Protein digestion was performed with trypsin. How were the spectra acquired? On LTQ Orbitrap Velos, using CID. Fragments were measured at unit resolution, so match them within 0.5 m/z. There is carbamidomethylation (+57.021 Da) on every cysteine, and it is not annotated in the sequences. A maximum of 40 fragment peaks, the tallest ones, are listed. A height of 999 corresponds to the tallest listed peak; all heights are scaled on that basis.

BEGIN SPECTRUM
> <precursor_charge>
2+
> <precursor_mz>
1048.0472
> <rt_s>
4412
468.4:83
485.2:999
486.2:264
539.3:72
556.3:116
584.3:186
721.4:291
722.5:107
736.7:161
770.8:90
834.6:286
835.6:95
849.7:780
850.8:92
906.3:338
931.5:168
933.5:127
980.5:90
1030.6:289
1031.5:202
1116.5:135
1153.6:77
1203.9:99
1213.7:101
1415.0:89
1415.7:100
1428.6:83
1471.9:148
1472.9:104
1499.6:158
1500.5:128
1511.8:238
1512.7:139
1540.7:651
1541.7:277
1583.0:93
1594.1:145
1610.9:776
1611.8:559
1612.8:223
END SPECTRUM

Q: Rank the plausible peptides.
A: {"FSYPEGPNGVNVLHVPVNR": "confident"}

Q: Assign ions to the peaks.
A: y4-NH3 468.4; y4 485.2; y4 iso1 486.2; y5 584.3; y6 721.4; y6 iso1 722.5; y14++ 736.7; y7 834.6; y7 iso1 835.6; y16++ 849.7; b9-H2O 931.5; y8 933.5; y9-NH3 or b10-H2O 1030.6; y11 1203.9; y13 1415.0; y14 1471.9; y14 iso1 1472.9; b14 1511.8; b14 iso1 1512.7; b15 1610.9; b15 iso1 1611.8

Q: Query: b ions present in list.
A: b14 and b15.

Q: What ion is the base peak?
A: You are looking at y4 at m/z 485.2, which corresponds to the last 4 residues (PVNR), charge 1+.

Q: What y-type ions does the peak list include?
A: y4, y5, y6, y7, y8, y11, y13, y14 and y16.